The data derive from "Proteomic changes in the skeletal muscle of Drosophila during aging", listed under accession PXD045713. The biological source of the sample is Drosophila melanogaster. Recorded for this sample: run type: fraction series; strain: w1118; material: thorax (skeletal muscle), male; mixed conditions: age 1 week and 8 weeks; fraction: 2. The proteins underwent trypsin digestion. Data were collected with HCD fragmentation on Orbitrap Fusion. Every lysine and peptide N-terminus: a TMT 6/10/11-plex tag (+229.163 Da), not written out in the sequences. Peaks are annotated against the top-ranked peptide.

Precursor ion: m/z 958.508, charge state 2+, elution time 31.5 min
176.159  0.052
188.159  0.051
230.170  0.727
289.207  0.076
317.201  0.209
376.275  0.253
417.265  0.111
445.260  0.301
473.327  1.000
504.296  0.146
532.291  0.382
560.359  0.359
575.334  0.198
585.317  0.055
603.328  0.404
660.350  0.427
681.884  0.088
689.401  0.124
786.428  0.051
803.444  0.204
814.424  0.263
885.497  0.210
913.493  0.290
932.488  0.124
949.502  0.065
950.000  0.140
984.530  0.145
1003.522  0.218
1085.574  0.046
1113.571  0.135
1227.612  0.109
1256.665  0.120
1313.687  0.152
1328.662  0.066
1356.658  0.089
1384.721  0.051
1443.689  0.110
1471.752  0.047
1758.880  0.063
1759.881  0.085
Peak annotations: 376.275 y1 +K | 473.327 y2 +P | 560.359 y3 +S | 689.401 y4 +E | 803.444 y5 +N | 932.488 y6 +E | 1003.522 y7 +A | 1256.665 y10 +PGV | 1313.687 y11 +G | 1384.721 y12 +A | 1471.752 y13 +S | 317.201 b1 +S | 445.260 b2 +Q | 532.291 b3 +S | 603.328 b4 +A | 660.350 b5 +G | 814.424 b7 +PG | 913.493 b8 +V | 984.530 b9 +A | 1113.571 b10 +E | 1227.612 b11 +N | 1356.658 b12 +E | 1443.689 b13 +S | 1085.574 y8-NH3 | 585.317 b4-H2O | 289.207 a1 | 417.265 a2 | 504.296 a3 | 575.334 a4 | 786.428 a7 | 885.497 a8 | 1328.662 a12 | 949.502 p-H2O^2 | 950.000 p-NH3^2 | 230.170 whole tag
What it could be:
1. SQSAGPGVAENESPK, probability 99%
Modifications: only the fixed ones
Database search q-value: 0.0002
Measured neutral mass: 1915.001 Da